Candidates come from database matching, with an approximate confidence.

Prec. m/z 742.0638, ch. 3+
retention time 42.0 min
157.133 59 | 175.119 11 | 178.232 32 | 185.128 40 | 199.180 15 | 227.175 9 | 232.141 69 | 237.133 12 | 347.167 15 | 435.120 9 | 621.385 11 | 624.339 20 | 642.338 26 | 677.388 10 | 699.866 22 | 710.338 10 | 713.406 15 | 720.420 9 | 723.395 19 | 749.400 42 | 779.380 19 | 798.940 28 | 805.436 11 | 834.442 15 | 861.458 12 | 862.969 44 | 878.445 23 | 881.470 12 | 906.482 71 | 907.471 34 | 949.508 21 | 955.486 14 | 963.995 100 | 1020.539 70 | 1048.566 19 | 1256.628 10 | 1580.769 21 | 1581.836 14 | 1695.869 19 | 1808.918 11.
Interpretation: ALLDSGAVVMTERPVQPLN[Deamidated]GR
Conf.: 98%
PTMs: deamidation on N19
Elemental formula: C95H162N28O31S
Calculated monoisotopic mass: 2223.1682 Da
Precursor error: +0.6 ppm
Intensity explained: 62%
Source protein: carbonic anhydrase (A0A075WWF4)
Observed mass: 2223.170 Da
Order taken from the database: A1-L2, G6-A7, M10-R13, P14-Q16, P17-L18
Fragment ions: 157.133 a2, 175.119 y1, 185.128 b2, 199.180 internal LL-CO, 227.175 internal LL, 232.141 y2, 347.167 y3, 699.866 y12++, 749.400 y13++, 798.940 y14++, 834.442 b16++, 862.969 y16++, 881.470 y8, 906.482 y17++, 955.486 y18-NH3++, 963.995 y18++, 1020.539 y19++

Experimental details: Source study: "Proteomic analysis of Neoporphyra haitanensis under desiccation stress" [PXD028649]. Sample: Pyropia haitanensis. Conditions of this sample: material: thalli; treatment: desiccation to 5% relative water content. Enzyme used for proteolysis: trypsin. Acquisition details: instrument Orbitrap Fusion Lumos, fragmentation HCD.